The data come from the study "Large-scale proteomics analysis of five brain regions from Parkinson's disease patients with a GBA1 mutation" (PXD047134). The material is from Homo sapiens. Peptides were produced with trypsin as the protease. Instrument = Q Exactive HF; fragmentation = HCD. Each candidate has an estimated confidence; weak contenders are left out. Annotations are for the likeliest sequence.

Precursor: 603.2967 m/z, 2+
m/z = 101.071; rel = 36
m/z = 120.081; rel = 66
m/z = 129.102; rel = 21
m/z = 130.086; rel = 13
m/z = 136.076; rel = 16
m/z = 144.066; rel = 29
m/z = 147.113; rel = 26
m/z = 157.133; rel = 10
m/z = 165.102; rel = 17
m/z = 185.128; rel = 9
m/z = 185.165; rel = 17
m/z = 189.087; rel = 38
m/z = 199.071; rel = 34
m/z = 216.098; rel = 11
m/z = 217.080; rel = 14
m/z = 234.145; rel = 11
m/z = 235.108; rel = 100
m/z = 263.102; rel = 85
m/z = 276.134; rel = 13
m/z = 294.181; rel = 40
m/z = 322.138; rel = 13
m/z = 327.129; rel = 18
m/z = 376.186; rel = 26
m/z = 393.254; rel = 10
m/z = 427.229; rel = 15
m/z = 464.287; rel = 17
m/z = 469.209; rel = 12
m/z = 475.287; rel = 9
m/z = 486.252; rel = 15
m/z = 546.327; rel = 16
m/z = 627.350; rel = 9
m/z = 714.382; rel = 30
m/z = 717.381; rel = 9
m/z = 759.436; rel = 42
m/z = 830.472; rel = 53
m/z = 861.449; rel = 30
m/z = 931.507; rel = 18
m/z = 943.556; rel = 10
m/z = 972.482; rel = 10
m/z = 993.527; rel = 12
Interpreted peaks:
147.11  y1
294.18  y2
393.25  y3
464.29  y4
627.35  y5
714.38  y6
861.45  y7
217.08  b2
129.10  y1-H2O
130.09  y1-NH3
972.48  y8-NH3
486.25  y8-H2O++
199.07  b2-H2O
327.13  b3-H2O
189.09  a2
322.14  int. SYA
469.21  int. FSYA
101.07  imm(Q)
120.08  imm(F)
136.08  imm(Y)
Proposed sequence: DTQFSYAVFK, near certain, 99%
Mods: none | Precursor error: +2.0 ppm | Explained intensity: 48% | Bond coverage: 8 of 9 | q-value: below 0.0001 | Protein: Immunoglobulin superfamily member 8 (IGSF8, Q969P0) | Residues: 83-92 | Neutral mass: 1204.579 Da | Order taken from the database: D1-T2
Probably mixed in: DFLAGGVAAAVSK/2 at m/z 603.33, with y2 234.15, b2 263.10, b3 376.19, y5 475.29, y6 546.33, y9 759.44, y10 830.47, y11 943.56